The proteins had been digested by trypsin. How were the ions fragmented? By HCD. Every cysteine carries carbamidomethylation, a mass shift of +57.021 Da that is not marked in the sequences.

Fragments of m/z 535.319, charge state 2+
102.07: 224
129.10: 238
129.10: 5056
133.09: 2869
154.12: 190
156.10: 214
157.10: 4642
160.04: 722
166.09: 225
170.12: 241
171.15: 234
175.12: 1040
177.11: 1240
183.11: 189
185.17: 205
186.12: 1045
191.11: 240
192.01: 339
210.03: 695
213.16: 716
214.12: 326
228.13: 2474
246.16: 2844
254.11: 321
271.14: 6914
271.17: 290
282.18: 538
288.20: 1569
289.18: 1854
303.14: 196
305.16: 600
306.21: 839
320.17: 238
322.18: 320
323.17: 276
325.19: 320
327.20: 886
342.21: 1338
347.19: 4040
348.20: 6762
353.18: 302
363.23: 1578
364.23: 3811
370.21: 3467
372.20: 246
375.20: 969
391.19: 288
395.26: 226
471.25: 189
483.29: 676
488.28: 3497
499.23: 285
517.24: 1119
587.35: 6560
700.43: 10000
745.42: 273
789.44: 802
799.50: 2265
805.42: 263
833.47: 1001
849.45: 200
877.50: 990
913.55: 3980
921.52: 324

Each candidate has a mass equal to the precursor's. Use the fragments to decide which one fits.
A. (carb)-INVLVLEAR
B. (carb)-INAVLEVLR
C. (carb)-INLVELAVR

(carb)-INVLVLEAR, listed as A.

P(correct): 85%
Assignments:
a(1)	129.10
b(1)	157.10
y(1)	175.12
int. VL-CO	185.17
int. NV-CO	186.12
int. VL	213.16
int. NV	214.12
y(2)	246.16
b(2)-NH3	254.11
b(2)	271.14
int. NVL	327.20
a(3)	342.21
b(3)-NH3	353.18
b(3)	370.21
y(3)	375.20
y(4)-NH3	471.25
b(4)	483.29
y(4)	488.28
y(5)	587.35
y(6)	700.43
y(7)	799.50
y(8)	913.55